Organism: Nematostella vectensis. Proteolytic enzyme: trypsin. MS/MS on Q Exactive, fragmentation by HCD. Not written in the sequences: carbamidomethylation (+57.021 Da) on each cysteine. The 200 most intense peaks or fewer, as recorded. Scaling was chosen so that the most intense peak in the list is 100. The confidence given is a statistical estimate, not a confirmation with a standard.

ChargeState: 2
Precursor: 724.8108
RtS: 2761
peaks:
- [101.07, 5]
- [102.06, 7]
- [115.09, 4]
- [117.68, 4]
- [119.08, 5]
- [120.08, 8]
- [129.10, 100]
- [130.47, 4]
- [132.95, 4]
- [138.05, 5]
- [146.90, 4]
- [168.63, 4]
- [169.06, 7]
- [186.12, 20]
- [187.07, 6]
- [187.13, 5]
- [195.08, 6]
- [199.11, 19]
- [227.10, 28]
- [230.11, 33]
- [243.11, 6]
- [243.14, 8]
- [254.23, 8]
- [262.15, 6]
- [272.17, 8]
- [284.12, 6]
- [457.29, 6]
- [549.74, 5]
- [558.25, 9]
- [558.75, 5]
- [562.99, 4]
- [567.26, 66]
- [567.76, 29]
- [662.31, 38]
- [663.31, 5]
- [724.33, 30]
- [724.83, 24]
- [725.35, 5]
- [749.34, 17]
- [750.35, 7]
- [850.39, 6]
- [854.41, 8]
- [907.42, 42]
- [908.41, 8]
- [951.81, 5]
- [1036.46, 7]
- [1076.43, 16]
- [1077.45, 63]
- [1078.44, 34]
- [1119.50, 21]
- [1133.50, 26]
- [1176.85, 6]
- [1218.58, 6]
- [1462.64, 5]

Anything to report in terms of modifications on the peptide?
Negative.

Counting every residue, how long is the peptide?
It has 14 residues.

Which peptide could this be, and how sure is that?
EGEPEGTSPSSESR (confident, 99%)

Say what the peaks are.
y11++	567.26
y9	907.42
y6	662.31
y11++ M+1	567.76
y11	1133.50
y7	749.34
y11-H2O++	558.25
y9 M+1	908.41
a1	102.06
b2-H2O	169.06
y7 M+1	750.35
y10	1036.46
internal GEP	284.12
b2	187.07
y8	850.39
y2	262.15
y6 M+1	663.31

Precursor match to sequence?
The error is +0.5 ppm relative to the theoretical m/z of 724.8104.